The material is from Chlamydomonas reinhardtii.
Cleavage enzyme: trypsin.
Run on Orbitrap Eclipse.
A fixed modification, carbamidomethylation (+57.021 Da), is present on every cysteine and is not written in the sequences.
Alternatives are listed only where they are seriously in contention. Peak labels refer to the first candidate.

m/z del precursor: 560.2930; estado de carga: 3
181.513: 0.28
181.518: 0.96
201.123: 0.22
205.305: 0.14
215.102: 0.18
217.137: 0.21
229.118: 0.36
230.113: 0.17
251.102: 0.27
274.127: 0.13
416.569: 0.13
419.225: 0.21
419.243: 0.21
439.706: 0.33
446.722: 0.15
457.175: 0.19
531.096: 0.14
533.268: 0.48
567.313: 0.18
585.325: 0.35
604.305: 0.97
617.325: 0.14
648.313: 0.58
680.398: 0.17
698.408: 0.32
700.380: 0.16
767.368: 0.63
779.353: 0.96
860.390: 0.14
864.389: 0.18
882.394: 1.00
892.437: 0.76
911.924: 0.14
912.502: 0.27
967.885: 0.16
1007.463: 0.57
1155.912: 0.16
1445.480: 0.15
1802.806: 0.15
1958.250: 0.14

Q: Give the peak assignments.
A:
230.113 → b_2
419.225 → y_5
533.268 → y_6
567.313 → b_5-18
585.325 → b_5
604.305 → y_7
680.398 → b_6-18
698.408 → b_6
767.368 → y_8
864.389 → y_9-18
882.394 → y_9
912.502 → b_8

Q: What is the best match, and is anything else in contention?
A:
1. QTLLELVDYANSGAGK, 99%

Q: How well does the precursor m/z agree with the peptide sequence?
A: The error is -0.1 ppm relative to the theoretical m/z of 560.2931.

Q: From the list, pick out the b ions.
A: b2, b5, b6 and b8.

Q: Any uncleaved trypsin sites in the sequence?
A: It has none.

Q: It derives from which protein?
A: Serine/threonine protein phosphatase 2A regulatory subunit (CHLRE_13g567800v5, A8HS05), residues 113 to 128.